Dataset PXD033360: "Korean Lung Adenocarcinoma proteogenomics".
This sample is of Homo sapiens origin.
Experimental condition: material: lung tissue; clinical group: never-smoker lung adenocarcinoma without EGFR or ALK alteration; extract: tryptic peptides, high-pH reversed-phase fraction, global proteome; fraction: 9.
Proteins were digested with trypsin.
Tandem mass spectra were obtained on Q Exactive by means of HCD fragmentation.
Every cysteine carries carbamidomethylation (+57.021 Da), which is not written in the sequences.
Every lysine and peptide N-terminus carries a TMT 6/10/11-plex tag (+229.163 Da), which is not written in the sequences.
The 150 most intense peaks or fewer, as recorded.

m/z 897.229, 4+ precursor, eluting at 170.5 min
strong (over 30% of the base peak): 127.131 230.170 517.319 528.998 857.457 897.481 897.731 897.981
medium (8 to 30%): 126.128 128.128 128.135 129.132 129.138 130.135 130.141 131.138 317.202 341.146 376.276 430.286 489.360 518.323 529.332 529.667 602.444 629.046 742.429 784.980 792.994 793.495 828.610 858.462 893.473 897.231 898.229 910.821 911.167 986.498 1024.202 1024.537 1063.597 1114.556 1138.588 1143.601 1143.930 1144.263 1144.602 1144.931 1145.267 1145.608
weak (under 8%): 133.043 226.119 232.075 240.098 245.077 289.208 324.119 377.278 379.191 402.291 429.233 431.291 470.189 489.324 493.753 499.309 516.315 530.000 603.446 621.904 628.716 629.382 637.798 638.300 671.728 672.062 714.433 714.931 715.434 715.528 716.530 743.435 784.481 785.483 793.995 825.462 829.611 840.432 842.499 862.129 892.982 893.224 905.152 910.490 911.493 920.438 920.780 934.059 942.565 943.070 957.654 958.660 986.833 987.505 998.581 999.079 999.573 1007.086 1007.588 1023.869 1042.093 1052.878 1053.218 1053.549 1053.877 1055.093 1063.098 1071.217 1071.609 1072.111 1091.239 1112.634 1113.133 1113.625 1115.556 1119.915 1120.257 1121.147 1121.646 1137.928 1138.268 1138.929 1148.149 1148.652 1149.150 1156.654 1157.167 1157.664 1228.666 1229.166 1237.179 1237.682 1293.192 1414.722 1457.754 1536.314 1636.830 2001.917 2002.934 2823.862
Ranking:
1. SLSPQDEQCAVEEALDWRREELLLLK (prob. 99%)
Mods: only the fixed ones
Molecular formula: C151[13C]8H259N39[15N]2O50S
Calculated monoisotopic mass: 3584.8914 Da
Matched intensity: 77%
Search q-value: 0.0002
Protein: E3 ubiquitin-protein ligase RNF213 (RNF213, Q63HN8)
Residues: 1126-1151
Measured neutral mass: 3584.887 Da
Peak identities: reporter (126.128), reporter (127.131), reporter (128.128), reporter (128.135), reporter (129.132), reporter (129.138), reporter (130.135), reporter (130.141), reporter (131.138), immonium C(cam) (133.043), int(PQ) (226.119), cleaved tag (230.170), int(CA) (232.075), int(DE) (245.077), a1 (289.208), b1 (317.202), int(PQD) (341.146), y1 (376.276), y1+i (377.278), a2 (402.291), b2 (430.286), b2+i (431.291), int(PQDE) (470.189), a3 (489.324), y2 (489.360), b3-H2O (499.309), b3 (517.319), b3+i (518.323), y10^3 (528.998), y10^3+i (529.332), y10^3+2i (529.667), y10^3+3i (530.000), y3 (602.444), y3+i (603.446), y8^2 (621.904), y13^3 (628.716), y13^3+i (629.046), y13^3+2i (629.382), y14^3 (671.728), y14^3+i (672.062), a5 (714.433), a5+i (715.434), y4 (715.528), y4+i (716.530), b5 (742.429), b5+i (743.435), y10-NH3^2 (784.481), y10-NH3^2+i (784.980), y10-NH3^2+2i (785.483), y10^2 (792.994), y10^2+i (793.495), y10^2+2i (793.995), y5 (828.610), y5+i (829.611), b6-NH3 (840.432), b6 (857.457), b6+i (858.462), p-NH3^4 (892.982), p^4 (897.231), p^4+i (897.481), p^4+2i (897.731), p^4+3i (897.981), y20^3 (910.490), y13-NH3^2 (934.059), y13^2 (942.565), y13^2+i (943.070), y6 (957.654), y6+i (958.660), b7 (986.498), b7+i (987.505), y14-NH3^2 (998.581), y14^2 (1007.086), y14^2+i (1007.588), y23^3 (1023.869), y23^3+i (1024.202), y23^3+2i (1024.537), y24^3 (1052.878), y24^3+i (1053.218), y24^3+2i (1053.549), y24^3+3i (1053.877), y15-NH3^2 (1063.098), y15-NH3^2+i (1063.597), y15^2 (1071.609), y15^2+i (1072.111), y16-NH3^2 (1112.634), b8 (1114.556), b8+i (1115.556), y16^2 (1121.147), y16^2+i (1121.646), y17-NH3^2 (1148.149), y17-NH3^2+i (1148.652), y17-NH3^2+2i (1149.150), y17^2 (1156.654), b16 (2001.917), b16+i (2002.934)